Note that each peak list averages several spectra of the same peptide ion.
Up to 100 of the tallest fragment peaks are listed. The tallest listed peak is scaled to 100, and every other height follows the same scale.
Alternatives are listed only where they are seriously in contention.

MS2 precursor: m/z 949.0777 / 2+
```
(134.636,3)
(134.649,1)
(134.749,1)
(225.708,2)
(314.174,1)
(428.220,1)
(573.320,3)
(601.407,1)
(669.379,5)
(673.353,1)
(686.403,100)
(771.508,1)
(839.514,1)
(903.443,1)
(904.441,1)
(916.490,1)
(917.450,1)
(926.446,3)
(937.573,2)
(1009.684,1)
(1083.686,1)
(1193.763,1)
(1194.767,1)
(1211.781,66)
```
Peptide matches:
1. NVLSSGKVIVEGINLVKK, tentative
Explained peaks: 686.403 b7+; 1211.781 y11+; 669.379 b7-NH3+; 1194.767 y11-NH3+; 1193.763 y11-H2O+; 771.508 y7+; 601.407 y5+

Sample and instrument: The sample under study is from Escherichia coli. Fragmented by HCD.